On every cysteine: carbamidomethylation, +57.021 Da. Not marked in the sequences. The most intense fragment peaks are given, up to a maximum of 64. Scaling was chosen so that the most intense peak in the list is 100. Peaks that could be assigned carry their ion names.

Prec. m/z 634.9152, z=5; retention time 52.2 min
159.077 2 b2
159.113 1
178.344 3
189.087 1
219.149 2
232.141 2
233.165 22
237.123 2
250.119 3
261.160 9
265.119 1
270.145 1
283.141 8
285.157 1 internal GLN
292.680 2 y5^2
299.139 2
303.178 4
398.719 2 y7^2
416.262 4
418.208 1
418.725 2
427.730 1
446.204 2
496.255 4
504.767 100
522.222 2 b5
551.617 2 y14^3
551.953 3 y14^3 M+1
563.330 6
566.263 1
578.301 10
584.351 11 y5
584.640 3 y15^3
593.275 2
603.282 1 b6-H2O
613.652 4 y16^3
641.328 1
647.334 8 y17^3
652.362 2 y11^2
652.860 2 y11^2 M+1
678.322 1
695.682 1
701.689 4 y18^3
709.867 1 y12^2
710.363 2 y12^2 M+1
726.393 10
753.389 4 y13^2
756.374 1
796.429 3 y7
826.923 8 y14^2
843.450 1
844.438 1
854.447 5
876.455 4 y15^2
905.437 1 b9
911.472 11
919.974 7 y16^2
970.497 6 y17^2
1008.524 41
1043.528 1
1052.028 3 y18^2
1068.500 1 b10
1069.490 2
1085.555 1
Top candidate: ASTDFVGLNYYTSVFSN[Deamidated]HLEKPDPSKPR (highly likely)
Mods: deamidation on N17 | Elemental formula: C143H212N36O46 | Monoisotopic mass: 3169.5356 Da | Explained intensity: 25% | Bond coverage: 13 of 27 | Precursor neutral mass: 3169.540 Da | Order taken from the database: A1-S2, T3-F5, V6-N9, H18-K21, P22-D23, P24-R28

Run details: Sample species: Arabidopsis thaliana. Recorded for this sample: material: whole seedlings; time: 11 days old. The protease here was trypsin. The measurements used Orbitrap Fusion Lumos as the mass spectrometer and HCD for fragmentation.